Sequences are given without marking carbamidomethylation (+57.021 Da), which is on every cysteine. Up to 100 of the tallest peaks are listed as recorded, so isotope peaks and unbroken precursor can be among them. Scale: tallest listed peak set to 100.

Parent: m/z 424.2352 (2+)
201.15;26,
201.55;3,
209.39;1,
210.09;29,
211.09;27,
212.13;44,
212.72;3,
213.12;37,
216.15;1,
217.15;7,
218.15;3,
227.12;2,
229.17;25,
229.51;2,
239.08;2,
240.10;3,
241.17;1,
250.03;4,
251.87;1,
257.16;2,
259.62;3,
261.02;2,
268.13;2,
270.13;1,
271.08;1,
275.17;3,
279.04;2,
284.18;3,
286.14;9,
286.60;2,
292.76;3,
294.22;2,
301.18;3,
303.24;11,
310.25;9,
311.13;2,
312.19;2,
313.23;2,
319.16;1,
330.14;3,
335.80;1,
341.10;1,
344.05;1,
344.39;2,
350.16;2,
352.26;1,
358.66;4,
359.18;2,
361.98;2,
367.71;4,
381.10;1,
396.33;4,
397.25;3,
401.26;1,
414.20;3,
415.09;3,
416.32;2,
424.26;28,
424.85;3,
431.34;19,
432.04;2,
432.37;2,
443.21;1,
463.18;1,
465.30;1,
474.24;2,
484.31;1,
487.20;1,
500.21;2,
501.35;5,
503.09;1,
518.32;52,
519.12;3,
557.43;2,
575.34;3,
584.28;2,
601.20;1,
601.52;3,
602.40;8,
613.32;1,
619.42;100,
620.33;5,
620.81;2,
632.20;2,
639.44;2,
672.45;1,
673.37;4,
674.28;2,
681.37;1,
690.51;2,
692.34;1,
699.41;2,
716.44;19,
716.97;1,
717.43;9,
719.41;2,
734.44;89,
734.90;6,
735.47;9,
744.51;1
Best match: LDTSQKR
Estimated probability: 99%
Modified residues: none; Elemental formula: C34H62N12O13; Share of listed intensity explained: 53%; Precursor neutral mass: 846.456 Da; Residues whose order the peaks leave open: none
Assignments:
201.15 → a2
229.17 → b2
286.14 → y2-17
303.24 → y2
310.25 → y5(2+)
312.19 → b3-18
330.14 → b3
431.34 → y3
501.35 → y4-17
518.32 → y4
519.12 → y4 isotope
602.40 → y5-17
619.42 → y5
620.33 → y5 isotope
673.37 → b6
674.28 → b6 isotope
716.44 → y6-18
734.44 → y6

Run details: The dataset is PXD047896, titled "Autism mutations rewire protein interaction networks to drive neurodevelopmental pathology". Sample organism: Homo sapiens. The sample: method: Orbitrap Fusion Lumos, label-free. Proteolytic enzyme: trypsin. MS/MS fragmentation: HCD. The fragment scans are low resolution (about ±0.5 m/z).